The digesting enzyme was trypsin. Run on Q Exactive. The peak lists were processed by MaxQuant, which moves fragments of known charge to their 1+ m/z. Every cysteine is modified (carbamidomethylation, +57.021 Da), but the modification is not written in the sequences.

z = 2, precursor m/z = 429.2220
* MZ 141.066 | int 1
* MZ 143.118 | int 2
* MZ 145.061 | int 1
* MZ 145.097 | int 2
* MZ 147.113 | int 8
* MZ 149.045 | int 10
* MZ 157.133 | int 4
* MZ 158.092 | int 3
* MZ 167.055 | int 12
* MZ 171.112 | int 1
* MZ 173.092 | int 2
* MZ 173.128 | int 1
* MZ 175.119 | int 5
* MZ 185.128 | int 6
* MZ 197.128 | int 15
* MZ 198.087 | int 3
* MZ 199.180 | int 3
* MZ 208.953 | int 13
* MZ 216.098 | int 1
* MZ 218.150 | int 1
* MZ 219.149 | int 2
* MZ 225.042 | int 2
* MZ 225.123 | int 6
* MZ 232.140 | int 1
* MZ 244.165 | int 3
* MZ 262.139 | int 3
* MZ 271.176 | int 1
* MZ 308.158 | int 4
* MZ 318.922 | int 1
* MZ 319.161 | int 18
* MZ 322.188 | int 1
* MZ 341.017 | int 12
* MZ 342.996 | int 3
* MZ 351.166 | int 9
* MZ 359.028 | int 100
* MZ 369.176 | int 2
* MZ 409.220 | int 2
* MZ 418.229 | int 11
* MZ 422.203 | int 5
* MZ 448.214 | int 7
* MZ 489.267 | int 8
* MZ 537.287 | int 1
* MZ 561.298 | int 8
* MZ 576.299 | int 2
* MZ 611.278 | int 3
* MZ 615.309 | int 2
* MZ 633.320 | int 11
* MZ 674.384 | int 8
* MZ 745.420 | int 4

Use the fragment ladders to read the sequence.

The precursor, m/z 429.2220 with charge state 2+, has neutral mass 856.429 Da.

Reading the y ions from the C-terminus, with water plus a proton (19.018) as the start:
y1 147.113: +128.095 = K
y2 262.139: +115.026 = D
y3 319.161: +57.022 = G
y4 418.229: +99.068 = V
y5 489.267: +71.038 = A
y6 576.299: +87.032 = S
y7 633.320: +57.021 = G
Difference between MH+ and the last y ion: 224.12 = a gap (residues unknown)

The b series goes from the N-terminus, and its starting value is a proton (1.007):
b ion 225.123: +224.116 = a gap (residues unknown)
b ion 369.176: +144.053 = tentatively G + S, order unknown

Together the steps give [gap 224.116]GSAVGDK, with each open stretch written as its mass.

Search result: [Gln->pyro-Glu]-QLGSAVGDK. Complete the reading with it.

The gap of 224.116 is [Gln->pyro-Glu]-QL, calculated 224.116.
The peptide's calculated mass is 856.429 Da.

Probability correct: 0.99
Assignments:
147.113 → y1
197.128 → a2
198.087 → int. GSA-H2O
216.098 → int. GSA
225.123 → b2
262.139 → y2
308.158 → y7-H2O^2
319.161 → y3
351.166 → b4-H2O
369.176 → b4
418.229 → y4
422.203 → b5-H2O
489.267 → y5
576.299 → y6
615.309 → y7-H2O
633.320 → y7